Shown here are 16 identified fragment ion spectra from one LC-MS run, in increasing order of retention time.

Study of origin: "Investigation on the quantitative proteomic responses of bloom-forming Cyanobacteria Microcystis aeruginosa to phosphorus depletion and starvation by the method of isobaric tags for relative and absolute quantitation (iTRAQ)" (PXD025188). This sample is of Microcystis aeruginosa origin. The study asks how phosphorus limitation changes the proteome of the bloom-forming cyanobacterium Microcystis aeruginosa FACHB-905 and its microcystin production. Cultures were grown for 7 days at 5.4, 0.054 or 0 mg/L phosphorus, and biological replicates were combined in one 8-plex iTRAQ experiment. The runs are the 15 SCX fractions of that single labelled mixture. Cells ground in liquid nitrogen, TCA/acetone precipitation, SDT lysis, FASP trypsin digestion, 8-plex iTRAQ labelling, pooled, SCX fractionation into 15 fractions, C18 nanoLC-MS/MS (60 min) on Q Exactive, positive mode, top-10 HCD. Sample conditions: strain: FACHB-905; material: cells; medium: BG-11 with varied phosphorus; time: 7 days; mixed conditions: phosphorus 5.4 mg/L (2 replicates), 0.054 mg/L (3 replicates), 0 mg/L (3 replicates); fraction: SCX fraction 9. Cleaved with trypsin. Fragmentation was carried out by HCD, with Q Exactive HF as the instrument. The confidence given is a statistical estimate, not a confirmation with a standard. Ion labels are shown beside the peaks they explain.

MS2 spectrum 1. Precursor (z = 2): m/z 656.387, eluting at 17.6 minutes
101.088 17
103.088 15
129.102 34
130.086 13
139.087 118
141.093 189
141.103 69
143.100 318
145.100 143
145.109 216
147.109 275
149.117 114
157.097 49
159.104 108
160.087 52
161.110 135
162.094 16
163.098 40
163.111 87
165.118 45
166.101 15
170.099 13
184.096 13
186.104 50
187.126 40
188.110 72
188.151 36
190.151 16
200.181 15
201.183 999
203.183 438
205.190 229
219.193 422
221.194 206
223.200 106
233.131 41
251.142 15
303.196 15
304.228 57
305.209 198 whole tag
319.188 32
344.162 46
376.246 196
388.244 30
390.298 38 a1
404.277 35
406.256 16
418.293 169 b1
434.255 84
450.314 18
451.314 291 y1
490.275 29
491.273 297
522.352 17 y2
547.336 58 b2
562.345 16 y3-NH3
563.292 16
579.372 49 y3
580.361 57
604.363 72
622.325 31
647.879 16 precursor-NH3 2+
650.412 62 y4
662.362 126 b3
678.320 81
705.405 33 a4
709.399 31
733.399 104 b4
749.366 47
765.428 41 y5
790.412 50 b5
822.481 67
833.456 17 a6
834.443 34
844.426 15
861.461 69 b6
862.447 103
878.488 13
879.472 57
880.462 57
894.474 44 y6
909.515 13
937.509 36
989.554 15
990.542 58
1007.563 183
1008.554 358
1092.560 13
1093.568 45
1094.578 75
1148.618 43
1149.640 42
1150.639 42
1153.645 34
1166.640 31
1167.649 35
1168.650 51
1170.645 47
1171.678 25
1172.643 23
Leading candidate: [+304.2054]-LEDAGAK[+304.2054] [probable]
Monoisotopic mass: 1310.7655 Da
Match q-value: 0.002

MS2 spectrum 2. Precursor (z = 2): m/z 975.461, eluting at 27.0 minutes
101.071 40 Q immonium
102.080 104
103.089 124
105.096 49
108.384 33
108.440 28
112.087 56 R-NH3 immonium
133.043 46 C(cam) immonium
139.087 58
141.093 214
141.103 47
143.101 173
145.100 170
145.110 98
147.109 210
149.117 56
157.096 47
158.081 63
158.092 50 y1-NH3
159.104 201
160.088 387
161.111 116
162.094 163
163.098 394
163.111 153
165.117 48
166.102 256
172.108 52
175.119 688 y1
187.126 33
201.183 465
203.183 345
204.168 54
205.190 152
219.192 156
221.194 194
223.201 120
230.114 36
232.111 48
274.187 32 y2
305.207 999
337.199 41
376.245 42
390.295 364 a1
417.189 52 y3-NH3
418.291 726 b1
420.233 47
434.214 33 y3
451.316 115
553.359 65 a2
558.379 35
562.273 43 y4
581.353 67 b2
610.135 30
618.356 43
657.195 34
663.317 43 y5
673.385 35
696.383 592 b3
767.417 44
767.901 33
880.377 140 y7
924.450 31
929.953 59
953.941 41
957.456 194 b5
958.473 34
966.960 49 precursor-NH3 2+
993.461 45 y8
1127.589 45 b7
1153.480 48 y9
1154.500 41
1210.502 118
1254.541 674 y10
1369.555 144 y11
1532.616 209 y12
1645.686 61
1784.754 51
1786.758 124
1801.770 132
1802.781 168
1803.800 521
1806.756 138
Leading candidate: [+304.2054]-IYDTC[+57.0215]IGC[+57.0215]TQC[+57.0215]VR [confident]
Monoisotopic mass: 1948.9112 Da
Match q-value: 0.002

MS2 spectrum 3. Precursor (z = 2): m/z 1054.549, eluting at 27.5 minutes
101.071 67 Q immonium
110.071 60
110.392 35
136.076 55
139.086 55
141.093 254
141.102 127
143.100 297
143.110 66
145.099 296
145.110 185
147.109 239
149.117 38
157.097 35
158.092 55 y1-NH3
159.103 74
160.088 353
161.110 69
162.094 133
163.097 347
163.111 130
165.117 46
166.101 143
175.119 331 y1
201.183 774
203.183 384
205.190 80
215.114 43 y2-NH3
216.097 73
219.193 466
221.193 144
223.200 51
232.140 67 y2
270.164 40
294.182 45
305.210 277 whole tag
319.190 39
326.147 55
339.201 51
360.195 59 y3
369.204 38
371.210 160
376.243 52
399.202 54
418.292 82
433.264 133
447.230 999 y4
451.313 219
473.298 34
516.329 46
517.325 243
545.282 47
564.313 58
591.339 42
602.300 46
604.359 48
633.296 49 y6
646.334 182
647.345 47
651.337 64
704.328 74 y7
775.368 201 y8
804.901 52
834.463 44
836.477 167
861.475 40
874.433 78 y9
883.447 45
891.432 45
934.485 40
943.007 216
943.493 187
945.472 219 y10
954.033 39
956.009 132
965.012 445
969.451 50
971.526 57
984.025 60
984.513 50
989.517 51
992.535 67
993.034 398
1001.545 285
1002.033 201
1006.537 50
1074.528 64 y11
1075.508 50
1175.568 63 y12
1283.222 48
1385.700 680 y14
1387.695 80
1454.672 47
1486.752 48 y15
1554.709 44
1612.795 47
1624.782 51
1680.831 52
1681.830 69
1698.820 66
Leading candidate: [+42.0106]-M[+15.9949]K[+304.2054]TPLTEAVAAADSQGR [confident]
Monoisotopic mass: 2107.0886 Da
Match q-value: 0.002

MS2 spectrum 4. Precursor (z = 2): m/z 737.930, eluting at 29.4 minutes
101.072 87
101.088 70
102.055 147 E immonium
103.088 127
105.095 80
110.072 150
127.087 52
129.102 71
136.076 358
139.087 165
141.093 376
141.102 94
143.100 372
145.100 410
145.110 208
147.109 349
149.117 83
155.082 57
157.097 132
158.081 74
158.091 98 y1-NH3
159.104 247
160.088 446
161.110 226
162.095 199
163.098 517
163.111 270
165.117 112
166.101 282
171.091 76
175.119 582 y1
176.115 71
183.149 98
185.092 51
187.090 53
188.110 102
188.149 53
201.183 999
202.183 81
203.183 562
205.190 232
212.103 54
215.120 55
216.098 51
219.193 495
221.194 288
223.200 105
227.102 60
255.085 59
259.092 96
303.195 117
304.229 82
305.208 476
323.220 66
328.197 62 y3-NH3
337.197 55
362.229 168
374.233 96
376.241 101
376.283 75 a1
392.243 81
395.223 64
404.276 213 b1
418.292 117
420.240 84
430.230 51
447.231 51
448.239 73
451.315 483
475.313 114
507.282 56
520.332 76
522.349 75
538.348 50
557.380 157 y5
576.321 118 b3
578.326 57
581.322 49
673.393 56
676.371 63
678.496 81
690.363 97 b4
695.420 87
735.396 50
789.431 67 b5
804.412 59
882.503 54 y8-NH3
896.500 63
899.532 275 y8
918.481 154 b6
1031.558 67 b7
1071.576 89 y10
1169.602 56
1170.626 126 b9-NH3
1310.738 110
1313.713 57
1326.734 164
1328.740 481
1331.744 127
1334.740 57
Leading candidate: [+304.2054]-VGDNVELVGIR [probable]
Monoisotopic mass: 1473.8458 Da
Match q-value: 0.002

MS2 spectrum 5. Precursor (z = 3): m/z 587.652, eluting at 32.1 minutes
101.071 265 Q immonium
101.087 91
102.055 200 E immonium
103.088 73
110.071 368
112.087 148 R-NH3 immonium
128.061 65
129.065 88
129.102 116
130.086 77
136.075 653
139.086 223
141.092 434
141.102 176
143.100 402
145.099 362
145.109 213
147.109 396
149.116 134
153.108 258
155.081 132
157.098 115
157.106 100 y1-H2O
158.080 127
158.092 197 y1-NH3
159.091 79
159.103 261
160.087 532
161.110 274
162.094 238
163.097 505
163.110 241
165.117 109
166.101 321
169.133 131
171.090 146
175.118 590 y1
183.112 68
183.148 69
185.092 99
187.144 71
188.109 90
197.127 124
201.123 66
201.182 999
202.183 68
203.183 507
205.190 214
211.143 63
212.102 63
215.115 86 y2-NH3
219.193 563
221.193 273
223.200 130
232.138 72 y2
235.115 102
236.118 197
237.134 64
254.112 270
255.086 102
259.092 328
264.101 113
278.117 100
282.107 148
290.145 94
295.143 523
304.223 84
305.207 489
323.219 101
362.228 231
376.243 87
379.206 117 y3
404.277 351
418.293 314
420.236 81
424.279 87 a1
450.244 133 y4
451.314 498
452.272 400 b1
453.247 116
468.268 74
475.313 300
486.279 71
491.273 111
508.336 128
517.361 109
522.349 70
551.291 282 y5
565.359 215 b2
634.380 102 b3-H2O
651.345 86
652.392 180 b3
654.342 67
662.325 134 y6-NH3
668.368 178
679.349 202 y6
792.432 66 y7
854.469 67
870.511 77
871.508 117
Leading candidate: [+304.2054]-FLSSTEIQTAFGR [probable]
Monoisotopic mass: 1759.9412 Da
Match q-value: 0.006

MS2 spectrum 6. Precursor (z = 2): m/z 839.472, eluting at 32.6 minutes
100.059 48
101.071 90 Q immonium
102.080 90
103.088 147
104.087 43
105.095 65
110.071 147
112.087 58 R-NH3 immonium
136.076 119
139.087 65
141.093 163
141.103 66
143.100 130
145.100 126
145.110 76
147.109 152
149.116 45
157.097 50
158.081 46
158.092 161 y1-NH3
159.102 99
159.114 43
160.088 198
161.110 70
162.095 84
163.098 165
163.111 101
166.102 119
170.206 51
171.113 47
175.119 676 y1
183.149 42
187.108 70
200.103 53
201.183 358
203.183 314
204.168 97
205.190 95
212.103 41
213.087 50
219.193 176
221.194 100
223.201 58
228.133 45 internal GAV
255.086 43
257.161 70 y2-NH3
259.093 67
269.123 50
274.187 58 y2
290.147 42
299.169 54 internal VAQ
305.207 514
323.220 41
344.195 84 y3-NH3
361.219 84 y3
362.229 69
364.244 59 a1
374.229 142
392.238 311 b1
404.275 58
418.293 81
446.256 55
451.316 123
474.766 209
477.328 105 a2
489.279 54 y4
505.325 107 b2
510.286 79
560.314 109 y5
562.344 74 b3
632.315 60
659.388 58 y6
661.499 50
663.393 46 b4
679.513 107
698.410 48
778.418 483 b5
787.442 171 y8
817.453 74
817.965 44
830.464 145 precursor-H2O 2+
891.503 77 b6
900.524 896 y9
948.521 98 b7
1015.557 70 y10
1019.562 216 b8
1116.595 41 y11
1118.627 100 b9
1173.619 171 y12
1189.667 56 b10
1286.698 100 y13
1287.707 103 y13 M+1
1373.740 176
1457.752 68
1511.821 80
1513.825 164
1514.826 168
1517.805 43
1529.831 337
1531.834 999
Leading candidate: [+304.2054]-SLGTDIGAVAQSVR [confident]
Monoisotopic mass: 1676.9364 Da
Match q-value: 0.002

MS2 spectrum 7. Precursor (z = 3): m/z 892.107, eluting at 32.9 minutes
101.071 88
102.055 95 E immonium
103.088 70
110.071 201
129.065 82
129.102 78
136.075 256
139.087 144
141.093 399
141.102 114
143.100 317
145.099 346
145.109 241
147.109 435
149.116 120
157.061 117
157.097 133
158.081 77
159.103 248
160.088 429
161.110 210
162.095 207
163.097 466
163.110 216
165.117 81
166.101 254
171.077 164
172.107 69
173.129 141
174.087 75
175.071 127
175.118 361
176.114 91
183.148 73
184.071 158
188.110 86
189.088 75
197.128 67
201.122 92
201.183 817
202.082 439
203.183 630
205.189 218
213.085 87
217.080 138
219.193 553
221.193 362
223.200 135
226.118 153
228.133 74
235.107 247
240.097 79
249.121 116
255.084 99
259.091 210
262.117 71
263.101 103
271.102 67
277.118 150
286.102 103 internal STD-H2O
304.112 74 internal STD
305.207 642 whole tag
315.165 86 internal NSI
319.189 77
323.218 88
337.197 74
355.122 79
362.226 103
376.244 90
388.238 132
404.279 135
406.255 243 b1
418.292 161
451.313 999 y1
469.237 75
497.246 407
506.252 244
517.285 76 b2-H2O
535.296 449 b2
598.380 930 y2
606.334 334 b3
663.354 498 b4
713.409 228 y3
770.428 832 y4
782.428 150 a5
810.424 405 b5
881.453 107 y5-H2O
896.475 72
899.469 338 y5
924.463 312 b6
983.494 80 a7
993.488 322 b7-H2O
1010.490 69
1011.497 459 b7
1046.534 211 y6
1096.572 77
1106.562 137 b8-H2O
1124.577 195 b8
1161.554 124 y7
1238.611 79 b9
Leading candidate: [+304.2054]-TEAGFNSINSSTDFEGDFK[+304.2054] [confident]
Monoisotopic mass: 2673.3020 Da
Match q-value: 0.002

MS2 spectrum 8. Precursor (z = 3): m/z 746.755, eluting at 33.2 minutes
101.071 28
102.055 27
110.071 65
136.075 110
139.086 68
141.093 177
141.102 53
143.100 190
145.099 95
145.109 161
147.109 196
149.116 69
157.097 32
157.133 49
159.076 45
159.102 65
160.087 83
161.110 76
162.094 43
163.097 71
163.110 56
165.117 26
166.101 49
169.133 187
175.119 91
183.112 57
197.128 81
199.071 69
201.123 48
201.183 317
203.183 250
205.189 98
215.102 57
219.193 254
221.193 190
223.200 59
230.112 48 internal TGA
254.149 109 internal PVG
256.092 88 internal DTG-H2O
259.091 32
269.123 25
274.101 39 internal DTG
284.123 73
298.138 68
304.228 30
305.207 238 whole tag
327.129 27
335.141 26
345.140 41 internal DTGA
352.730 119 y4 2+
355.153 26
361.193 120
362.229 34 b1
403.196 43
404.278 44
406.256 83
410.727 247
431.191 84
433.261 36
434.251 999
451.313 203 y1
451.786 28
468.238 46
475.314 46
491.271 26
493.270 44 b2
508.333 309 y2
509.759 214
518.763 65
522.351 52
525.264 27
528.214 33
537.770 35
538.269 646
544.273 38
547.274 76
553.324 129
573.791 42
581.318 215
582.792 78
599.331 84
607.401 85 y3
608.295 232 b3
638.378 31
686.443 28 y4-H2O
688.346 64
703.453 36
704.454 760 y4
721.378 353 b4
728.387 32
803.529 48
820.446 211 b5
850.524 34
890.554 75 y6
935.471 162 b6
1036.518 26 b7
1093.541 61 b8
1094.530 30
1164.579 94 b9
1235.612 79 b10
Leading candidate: [+304.2054]-GMDIVDTGAAISVPVGK[+304.2054] [confident]
Monoisotopic mass: 2237.2551 Da
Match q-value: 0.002

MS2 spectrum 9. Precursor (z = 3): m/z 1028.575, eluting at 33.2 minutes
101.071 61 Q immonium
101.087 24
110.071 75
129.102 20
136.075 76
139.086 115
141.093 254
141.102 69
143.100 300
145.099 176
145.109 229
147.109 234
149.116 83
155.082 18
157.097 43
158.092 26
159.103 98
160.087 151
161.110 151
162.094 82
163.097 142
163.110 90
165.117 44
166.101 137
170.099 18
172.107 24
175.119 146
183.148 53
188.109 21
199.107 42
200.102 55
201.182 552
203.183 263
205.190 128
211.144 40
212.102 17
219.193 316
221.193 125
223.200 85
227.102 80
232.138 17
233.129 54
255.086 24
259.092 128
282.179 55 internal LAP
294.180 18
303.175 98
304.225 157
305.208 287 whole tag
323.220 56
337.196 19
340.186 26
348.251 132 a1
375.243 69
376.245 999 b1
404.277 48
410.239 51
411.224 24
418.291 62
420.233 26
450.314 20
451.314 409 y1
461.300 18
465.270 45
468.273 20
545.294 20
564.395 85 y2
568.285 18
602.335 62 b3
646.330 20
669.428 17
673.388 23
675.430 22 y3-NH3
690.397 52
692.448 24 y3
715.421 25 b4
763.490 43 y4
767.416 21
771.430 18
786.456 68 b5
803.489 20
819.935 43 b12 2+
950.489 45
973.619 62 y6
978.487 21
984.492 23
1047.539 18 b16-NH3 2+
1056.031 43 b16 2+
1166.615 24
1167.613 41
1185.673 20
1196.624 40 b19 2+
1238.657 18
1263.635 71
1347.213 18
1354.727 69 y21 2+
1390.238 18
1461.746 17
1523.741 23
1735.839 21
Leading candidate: [+304.2054]-APELAPNQELRDEITEPIAQIK[+304.2054] [probable]
Monoisotopic mass: 3082.7124 Da
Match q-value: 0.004

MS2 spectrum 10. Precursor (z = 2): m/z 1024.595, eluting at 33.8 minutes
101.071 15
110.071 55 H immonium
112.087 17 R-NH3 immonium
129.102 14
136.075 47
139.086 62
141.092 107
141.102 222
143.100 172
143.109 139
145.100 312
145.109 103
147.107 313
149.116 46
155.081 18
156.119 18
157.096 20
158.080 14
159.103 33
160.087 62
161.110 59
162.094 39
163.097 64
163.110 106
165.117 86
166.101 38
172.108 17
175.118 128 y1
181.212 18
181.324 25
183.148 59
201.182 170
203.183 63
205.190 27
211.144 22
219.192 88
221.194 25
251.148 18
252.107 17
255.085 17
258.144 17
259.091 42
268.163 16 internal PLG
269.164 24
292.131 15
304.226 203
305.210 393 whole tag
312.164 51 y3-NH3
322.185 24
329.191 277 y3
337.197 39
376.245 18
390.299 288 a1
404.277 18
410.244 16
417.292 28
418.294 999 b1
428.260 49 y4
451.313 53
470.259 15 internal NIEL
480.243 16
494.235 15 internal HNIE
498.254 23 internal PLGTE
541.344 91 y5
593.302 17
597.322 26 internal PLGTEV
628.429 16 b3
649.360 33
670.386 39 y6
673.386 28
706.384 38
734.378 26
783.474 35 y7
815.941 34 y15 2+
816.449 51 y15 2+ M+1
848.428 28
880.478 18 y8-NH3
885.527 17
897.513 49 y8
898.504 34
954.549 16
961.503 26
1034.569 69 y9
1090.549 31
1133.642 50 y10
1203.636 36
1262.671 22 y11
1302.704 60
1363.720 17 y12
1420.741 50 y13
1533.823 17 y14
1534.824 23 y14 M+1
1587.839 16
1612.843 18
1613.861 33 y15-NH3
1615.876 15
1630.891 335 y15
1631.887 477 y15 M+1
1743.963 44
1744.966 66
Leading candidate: [+304.2054]-IPLGTEVHNIELVPGR [confident]
Monoisotopic mass: 2047.1733 Da
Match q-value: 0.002

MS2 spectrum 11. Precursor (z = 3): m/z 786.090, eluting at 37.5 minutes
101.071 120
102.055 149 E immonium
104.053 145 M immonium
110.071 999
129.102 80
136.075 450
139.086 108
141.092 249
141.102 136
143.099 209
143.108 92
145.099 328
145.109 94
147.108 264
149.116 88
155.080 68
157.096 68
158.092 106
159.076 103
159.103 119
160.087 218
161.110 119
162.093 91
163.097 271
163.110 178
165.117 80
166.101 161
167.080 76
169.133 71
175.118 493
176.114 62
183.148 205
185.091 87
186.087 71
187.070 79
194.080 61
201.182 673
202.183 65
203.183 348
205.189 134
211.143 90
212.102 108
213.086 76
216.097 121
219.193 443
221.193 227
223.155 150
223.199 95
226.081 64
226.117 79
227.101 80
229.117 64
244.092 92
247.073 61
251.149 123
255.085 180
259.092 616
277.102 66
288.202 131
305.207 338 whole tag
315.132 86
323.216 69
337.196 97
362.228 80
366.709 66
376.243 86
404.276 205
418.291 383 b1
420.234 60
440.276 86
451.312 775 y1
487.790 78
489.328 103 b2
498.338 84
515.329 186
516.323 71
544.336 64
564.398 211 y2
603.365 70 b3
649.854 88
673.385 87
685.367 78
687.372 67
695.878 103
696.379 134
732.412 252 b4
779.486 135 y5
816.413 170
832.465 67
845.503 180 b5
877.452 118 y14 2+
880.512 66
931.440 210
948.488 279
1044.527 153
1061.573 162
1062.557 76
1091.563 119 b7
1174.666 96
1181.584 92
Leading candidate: [+304.2054]-LANEIMDAANETGGTIK[+304.2054] [confident]
Monoisotopic mass: 2355.2565 Da
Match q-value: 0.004

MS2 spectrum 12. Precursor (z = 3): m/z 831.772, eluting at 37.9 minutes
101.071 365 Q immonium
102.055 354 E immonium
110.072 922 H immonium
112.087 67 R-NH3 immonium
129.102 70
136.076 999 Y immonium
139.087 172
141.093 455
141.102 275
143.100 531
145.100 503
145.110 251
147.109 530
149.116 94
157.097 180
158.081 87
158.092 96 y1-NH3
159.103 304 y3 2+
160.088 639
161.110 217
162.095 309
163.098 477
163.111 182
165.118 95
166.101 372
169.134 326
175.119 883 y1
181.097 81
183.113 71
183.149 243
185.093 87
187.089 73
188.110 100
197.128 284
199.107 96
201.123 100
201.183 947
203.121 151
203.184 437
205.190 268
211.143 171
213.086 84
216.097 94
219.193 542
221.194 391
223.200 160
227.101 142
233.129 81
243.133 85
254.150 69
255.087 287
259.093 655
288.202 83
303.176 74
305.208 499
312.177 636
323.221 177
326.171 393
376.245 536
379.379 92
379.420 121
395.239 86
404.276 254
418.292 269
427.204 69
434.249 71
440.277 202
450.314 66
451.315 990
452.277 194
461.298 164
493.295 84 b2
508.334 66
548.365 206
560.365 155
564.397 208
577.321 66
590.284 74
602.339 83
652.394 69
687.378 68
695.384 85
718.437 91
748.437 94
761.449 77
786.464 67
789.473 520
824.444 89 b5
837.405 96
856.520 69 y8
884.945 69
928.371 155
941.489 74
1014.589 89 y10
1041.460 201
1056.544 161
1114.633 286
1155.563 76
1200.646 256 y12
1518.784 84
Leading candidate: [+304.2054]-TSPYAFQGHGESALELLAAAR [probable]
Monoisotopic mass: 2492.2966 Da
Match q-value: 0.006

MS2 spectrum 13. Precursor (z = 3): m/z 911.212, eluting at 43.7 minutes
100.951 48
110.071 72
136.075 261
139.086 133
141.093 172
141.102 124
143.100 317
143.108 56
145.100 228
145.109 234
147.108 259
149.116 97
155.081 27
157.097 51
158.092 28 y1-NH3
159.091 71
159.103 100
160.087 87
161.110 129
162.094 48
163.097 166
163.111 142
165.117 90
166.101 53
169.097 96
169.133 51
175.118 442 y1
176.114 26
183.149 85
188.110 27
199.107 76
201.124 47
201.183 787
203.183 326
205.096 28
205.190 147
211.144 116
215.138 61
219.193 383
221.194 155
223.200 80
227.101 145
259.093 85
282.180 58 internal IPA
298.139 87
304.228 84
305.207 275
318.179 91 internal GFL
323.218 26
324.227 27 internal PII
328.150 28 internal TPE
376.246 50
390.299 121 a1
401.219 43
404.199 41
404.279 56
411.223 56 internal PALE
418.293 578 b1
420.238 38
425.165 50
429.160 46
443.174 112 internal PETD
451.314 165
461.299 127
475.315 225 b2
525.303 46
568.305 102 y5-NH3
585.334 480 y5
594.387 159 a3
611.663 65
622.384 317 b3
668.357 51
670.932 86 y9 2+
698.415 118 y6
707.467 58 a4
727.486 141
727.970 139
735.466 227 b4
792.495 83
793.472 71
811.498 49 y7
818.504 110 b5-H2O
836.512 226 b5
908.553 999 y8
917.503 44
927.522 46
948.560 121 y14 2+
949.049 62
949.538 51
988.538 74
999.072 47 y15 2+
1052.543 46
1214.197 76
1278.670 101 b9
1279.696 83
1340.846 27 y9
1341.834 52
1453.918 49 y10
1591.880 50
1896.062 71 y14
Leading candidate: [+304.2054]-LGFLTPETDIK[+304.2054]PIIPALER [confident]
Monoisotopic mass: 2730.6145 Da
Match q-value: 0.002

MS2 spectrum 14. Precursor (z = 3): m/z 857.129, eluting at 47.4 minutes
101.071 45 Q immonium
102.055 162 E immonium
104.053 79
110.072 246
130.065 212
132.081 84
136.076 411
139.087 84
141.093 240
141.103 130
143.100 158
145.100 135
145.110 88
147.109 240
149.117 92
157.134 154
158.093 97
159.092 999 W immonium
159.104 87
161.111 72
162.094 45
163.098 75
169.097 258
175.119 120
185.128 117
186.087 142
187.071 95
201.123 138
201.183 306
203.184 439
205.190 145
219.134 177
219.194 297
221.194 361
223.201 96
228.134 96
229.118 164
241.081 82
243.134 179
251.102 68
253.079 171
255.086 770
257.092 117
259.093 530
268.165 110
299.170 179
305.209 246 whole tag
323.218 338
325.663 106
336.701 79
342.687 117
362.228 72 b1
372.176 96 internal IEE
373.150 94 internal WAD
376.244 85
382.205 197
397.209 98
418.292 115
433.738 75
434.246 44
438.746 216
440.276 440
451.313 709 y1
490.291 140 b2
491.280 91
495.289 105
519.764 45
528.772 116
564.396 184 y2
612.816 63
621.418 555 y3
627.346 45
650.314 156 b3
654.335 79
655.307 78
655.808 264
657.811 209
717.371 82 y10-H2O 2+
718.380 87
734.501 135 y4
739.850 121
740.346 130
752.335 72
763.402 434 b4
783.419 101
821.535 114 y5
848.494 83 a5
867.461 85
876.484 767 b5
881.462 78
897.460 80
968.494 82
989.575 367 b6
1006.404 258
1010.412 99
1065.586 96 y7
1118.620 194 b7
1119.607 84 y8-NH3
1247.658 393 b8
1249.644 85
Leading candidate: [+304.2054]-GQC[+57.0215]LLIEEWADESLGLK[+304.2054] [confident]
Monoisotopic mass: 2568.3719 Da
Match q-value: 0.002

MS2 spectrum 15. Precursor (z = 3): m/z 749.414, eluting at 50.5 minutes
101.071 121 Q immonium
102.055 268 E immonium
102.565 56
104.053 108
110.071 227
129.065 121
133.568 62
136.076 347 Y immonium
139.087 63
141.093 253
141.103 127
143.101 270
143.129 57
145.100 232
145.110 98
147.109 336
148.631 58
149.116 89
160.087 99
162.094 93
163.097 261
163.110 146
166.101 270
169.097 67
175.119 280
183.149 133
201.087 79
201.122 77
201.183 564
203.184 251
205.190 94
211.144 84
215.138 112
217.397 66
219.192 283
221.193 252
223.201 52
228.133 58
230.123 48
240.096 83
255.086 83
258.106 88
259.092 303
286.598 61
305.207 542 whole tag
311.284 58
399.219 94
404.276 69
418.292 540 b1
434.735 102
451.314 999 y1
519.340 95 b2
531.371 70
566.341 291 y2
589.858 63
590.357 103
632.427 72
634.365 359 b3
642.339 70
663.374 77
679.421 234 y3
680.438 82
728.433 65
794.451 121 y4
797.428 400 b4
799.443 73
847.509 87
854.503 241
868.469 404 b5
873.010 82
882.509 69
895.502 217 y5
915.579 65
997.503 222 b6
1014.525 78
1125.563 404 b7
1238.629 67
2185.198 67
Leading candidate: [+304.2054]-ITDYAEQLLTDLDK[+304.2054] [confident]
Monoisotopic mass: 2245.2303 Da
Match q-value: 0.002

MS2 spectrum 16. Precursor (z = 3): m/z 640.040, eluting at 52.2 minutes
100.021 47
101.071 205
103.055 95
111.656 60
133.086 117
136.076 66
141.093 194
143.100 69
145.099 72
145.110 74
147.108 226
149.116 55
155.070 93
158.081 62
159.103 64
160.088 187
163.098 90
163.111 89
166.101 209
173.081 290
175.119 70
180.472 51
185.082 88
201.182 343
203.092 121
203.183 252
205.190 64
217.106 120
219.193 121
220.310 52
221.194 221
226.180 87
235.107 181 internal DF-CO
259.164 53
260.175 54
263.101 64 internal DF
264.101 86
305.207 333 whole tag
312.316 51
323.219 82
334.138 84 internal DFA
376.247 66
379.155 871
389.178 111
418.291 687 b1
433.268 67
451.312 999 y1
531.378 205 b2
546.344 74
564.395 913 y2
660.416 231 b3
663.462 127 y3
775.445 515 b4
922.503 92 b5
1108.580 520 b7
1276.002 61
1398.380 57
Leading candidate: [+304.2054]-ILEDFADFVIK[+304.2054] [confident]
Monoisotopic mass: 1917.1073 Da
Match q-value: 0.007